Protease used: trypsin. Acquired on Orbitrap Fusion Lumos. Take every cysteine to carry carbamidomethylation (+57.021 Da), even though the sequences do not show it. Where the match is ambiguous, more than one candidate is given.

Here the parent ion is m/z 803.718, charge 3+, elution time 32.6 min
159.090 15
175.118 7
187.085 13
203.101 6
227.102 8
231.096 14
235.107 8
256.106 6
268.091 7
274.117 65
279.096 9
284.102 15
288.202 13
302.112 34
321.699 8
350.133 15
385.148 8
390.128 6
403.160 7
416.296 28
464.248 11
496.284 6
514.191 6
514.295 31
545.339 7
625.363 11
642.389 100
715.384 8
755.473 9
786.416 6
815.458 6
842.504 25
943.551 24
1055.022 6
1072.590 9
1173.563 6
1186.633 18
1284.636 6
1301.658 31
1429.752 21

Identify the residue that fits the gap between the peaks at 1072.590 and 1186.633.
The residue matching the gap of 114.043 is asparagine (N), residue mass 114.043.

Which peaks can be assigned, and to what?
642.39,y5
274.12,a2
302.11,b2
1301.66,y11
416.30,y3
842.50,y7
943.55,y8
1429.75,y12
1186.63,y10
159.09,imm(W)
284.10,b2-H2O
350.13,int YDA
231.10,int TE
625.36,y5-NH3
279.10,int YD
755.47,y6
1072.59,y9
321.70,y5++
715.38,y12++
227.10,int PE
385.15,b3-H2O
403.16,b3
545.34,y4
514.19,b4-H2O
496.28,int PEIR
203.10,int TE-CO
1284.64,y11-NH3

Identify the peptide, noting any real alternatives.
1. DWTEYDAVKDNETSIPEIRK [99%]

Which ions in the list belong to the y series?
y3, y4, y5, y6, y7, y8, y9, y10, y11 and y12.

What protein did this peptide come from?
asparagine synthase (glutamine-hydrolyzing) (Fjoh_2251, A5FHN9), residues 195 to 214.